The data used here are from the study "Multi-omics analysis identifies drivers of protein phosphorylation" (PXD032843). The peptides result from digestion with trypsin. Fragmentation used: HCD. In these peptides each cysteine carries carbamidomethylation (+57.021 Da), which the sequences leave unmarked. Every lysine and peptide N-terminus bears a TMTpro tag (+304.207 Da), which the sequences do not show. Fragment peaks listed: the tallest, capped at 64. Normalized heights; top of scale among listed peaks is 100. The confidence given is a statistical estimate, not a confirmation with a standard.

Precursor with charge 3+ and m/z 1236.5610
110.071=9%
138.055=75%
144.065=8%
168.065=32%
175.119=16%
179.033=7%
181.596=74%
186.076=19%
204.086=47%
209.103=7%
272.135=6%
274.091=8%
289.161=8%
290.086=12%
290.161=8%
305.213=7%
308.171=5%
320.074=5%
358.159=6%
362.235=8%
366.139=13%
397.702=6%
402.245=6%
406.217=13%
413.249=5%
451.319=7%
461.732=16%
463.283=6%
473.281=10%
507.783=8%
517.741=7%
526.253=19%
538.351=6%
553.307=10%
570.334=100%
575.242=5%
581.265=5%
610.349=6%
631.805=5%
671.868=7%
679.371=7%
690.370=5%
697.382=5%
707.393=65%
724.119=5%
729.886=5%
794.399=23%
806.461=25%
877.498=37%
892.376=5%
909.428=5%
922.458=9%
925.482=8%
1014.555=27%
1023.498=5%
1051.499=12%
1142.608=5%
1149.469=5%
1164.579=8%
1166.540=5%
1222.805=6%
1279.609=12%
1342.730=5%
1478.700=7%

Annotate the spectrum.
y1 +R: 175.119
y2 +N: 289.161
y3 +L: 402.245
y4 +A: 473.281
y5 +P: 570.334
y6 +H: 707.393
y7 +V: 806.461
y8 +A: 877.498
y9 +H: 1014.555
y9++: 507.783
y10 +Q: 1142.608
y12 +SL: 1342.730
y12++: 671.868
b1 +G: 362.235
b2 +T: 463.283
b3 +F: 610.349
b5 +S[Phospho]D: 892.376
b7 +QE: 1149.469
y2-NH3: 272.135
y5-NH3: 553.307
y6-NH3: 690.370
b4-H3PO4: 679.371
b5-H3PO4: 794.399
b6-H3PO4: 922.458
b7-H3PO4: 1051.499
b8-H3PO4: 1164.579
b9-H3PO4: 1279.609
b11-H3PO4: 1478.700
int. HA: 209.103
int. HAV: 308.171
int. ELD: 358.159
immonium H: 110.071
tag ion: 305.213

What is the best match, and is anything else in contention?
GTFS[Phospho]DQELDAQSLDDEDDSLQHAVHPALNR
Match confidence: 99%

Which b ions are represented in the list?
b1, b2, b3, b5 and b7.

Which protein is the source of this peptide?
SLAIN motif-containing protein 2 (Slain2, Q8CI08), residues 313 to 342.

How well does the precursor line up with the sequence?
Error -2.6 ppm vs. calculated m/z 1236.5642.

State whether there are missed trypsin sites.
Zero missed sites.